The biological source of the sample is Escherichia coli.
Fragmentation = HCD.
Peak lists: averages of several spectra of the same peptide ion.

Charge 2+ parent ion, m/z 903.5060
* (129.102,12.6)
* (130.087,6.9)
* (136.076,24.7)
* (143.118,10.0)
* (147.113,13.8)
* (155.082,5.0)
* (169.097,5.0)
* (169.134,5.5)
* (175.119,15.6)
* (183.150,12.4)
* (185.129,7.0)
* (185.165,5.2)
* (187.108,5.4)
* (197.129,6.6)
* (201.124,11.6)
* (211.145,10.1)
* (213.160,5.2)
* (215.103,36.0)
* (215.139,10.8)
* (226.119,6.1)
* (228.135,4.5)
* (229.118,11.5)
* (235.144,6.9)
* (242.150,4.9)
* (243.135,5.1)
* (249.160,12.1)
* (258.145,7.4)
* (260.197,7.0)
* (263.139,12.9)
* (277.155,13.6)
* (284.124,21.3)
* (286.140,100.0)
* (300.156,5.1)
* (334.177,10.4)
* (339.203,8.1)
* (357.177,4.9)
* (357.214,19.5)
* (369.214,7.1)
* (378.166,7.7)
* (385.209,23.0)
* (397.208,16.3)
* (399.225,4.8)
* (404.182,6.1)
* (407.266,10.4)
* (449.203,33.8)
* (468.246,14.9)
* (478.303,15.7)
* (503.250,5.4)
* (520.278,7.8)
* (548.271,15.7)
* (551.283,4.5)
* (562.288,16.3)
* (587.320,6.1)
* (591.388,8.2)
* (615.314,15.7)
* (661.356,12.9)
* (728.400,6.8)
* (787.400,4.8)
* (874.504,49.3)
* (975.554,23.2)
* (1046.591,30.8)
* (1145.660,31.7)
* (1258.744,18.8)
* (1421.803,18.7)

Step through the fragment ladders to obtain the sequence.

For the precursor at m/z 903.5060 in charge state 2+, the neutral mass is 1804.997 Da.

y series, read from the C-terminus, starting from water plus a proton (19.018):
y1 147.113: +128.095 = K
y2 260.197: +113.084 = L/I
y3 407.266: +147.069 = F
y4 478.303: +71.037 = A
y5 591.388: +113.085 = L/I
y 874.504: +283.116 = a gap (could be P + W, in either order)
y 975.554: +101.050 = T
y 1046.591: +71.037 = A
y 1145.660: +99.069 = V
y 1258.744: +113.084 = L/I
y 1421.803: +163.059 = Y
MH+ minus the last y ion: 384.20 = residues left unassigned

b series, reading in from the N-terminus, initial value a proton (1.007):
b2 215.103: +214.096 = a gap (could be D + V, in either order)
b3 286.140: +71.037 = A
b4 385.209: +99.069 = V
b5 548.271: +163.062 = Y
b6 661.356: +113.085 = L/I

Reading, N- to C-terminus: (214.096 Da)AVYLVAT(283.116 Da)LAFLK (unresolved stretches are given as masses). I and L are not distinguished.

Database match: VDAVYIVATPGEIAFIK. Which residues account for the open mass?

214.096 Da is VD, whose residues add up to 214.095.
283.116 Da is PGE, whose residues add up to 283.117.
The peptide's calculated mass is 1804.997 Da.

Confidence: 99%
Peaks accounted for:
m/z 286.140: b_3
m/z 874.504: y_8
m/z 215.103: b_2
m/z 449.203: int. DAVY
m/z 1145.660: y_11
m/z 1046.591: y_10
m/z 136.076: imm(Y)
m/z 975.554: y_9
m/z 385.209: b_4
m/z 284.124: int. PGE
m/z 357.214: a_4
m/z 1258.744: y_12
m/z 1421.803: y_13
m/z 397.208: int. PGEI
m/z 615.314: int. PGEIAF
m/z 548.271: b_5
m/z 478.303: y_4
m/z 468.246: int. PGEIA
m/z 147.113: y_1
m/z 277.155: int. YI
m/z 263.139: int. VY
m/z 661.356: b_6
m/z 129.102: y_1-H2O
m/z 249.160: int. YI-CO
m/z 215.139: int. EI-CO
m/z 407.266: y_3
m/z 334.177: int. AVY
m/z 591.388: y_5
m/z 520.278: a_5
m/z 258.145: a_3
m/z 369.214: int. VATP
m/z 260.197: y_2
m/z 185.129: int. IA
m/z 235.144: int. VY-CO
m/z 130.087: y_1-NH3
m/z 187.108: a_2
m/z 213.160: int. IV
m/z 185.165: int. IV-CO
m/z 300.156: int. GEI
m/z 243.135: int. EI
m/z 155.082: int. PG